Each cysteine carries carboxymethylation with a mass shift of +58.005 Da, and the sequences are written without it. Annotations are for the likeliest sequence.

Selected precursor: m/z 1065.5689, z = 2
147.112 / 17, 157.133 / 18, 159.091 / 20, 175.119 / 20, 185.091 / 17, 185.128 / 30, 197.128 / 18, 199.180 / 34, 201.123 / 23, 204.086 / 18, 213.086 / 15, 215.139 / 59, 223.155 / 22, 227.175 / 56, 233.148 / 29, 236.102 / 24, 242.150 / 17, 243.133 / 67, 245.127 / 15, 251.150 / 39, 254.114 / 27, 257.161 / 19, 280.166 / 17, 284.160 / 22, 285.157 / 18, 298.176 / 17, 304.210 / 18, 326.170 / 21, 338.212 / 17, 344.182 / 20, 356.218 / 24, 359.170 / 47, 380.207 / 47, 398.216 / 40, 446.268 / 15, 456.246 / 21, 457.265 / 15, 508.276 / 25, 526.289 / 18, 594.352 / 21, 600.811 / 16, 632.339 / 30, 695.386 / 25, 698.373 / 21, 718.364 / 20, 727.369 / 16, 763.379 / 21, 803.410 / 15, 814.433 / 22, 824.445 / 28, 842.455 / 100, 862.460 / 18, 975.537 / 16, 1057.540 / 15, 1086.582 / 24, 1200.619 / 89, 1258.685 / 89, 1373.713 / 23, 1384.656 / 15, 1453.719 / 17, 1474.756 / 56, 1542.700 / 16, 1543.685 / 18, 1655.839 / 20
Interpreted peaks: 233.148 is y2+, 251.150 is b2+, 398.216 is b3+, 695.386 is b6+, 842.455 is b7+, 1086.582 is b9+, 1200.619 is b10+, 600.811 is b10++, 1655.839 is b15+, 215.139 is y2-H2O+, 344.182 is y3-H2O+, 457.265 is y4-H2O+, 380.207 is b3-H2O+, 824.445 is b7-H2O+, 1453.719 is b13-H2O+, 727.369 is b13-H2O++, 223.155 is a2+, 280.166 is int. PVT-H2O, 298.176 is int. PVT, 359.170 is int. PFN, 456.246 is int. PSSLA
Matches:
- HIFPVTFPFNPSSLALETI, probability 0.90
Modified residues: none; Chemical formula: C103H152N22O27; Precursor mass error: +1.7 ppm; Intensity explained: 40%; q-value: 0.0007; Observed mass: 2129.123 Da; Termini: one end was not made by the enzyme

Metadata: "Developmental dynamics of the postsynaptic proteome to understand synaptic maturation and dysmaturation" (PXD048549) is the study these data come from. Species in the dataset: Callithrix jacchus and Mus musculus. Sample conditions: health: normal; time: adult; extract: postsynaptic density fraction. The protease used was trypsin. Spectra from Q Exactive HF-X, fragmentation method HCD.